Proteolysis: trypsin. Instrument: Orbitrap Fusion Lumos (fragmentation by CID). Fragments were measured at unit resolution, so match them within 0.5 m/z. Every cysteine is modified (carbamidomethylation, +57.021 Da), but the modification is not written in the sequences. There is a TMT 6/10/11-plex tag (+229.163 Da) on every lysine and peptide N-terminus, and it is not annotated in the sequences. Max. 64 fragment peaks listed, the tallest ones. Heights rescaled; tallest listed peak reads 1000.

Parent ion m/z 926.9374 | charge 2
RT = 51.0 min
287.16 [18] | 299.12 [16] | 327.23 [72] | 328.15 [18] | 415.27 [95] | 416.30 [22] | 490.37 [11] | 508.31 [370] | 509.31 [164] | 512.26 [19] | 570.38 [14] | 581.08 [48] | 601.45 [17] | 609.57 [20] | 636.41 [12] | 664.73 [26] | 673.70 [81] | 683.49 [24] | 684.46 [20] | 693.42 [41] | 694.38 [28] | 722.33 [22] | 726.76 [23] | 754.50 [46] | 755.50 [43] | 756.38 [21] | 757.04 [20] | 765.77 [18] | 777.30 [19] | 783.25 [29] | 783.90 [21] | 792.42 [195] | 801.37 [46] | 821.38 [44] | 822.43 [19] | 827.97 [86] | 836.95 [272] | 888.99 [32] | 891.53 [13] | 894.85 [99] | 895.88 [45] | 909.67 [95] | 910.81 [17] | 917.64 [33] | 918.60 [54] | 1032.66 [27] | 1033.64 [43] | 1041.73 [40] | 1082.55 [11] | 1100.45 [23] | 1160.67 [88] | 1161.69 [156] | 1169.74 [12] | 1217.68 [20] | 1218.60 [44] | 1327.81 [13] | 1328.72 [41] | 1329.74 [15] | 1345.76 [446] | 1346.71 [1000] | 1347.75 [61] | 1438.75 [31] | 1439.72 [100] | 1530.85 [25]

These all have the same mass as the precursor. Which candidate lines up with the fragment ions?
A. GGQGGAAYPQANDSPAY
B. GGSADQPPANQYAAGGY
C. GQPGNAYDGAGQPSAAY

Candidate C. Count of matched b and y ions: 2 for A, 2 for B and 15 for C.

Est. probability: 99%
Assigned peaks: 415.27 is b(2), 416.30 is b(2)+i, 508.31 is y(5), 509.31 is y(5)+i, 636.41 is y(6), 683.49 is b(5), 693.42 is y(7), 754.50 is b(6), 821.38 is y(9), 822.43 is y(9)+i, 917.64 is b(7), 1032.66 is b(8), 1160.67 is b(10), 1217.68 is b(11), 1328.72 is b(12)-NH3, 1329.74 is b(12)-NH3+i, 1345.76 is b(12), 1438.75 is y(15)